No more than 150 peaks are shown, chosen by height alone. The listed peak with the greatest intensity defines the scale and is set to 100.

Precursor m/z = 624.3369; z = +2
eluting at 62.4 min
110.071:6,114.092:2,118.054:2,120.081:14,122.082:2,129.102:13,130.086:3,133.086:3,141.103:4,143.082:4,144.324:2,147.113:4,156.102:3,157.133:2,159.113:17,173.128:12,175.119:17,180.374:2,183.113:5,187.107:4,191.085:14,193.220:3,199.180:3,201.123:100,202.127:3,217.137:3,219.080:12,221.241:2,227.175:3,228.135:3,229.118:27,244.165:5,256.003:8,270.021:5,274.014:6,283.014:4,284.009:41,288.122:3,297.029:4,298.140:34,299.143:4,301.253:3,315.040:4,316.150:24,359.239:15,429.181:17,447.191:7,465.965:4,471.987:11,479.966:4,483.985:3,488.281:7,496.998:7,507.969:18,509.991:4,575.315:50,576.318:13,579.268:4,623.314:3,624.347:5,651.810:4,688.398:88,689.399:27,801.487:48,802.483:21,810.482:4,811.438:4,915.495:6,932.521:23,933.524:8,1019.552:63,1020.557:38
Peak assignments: 175.119 y1; 191.085 int. SM-28; 199.180 int. IL-28; 201.123 a2; 202.127 a2 13C; 219.080 int. SM; 227.175 int. IL; 229.118 b2; 298.140 b3-18; 299.143 b3-18 13C; 316.150 b3; 359.239 y3; 429.181 b4-18; 447.191 b4; 488.281 y4; 575.315 y5; 576.318 y5 13C; 688.398 y6; 689.399 y6 13C; 801.487 y7; 915.495 y8-17; 932.521 y8; 933.524 y8 13C; 1019.552 y9; 1020.557 y9 13C
Rank 1: DISMILSEAIR - near certain, 99%
Elemental formula: C53H94N14O18S; Precursor error: +0.1 ppm; Source protein: Phosphoribosyl pyrophosphate synthase-associated protein 2 (PRPSAP2, O60256); Protein positions: 340-350; Organism: Homo sapiens; Observed mass: 1246.659 Da; Order taken from the database: D1-I2, A9-I10

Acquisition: The analysed material came from Homo sapiens. Peptide fragmentation: HCD.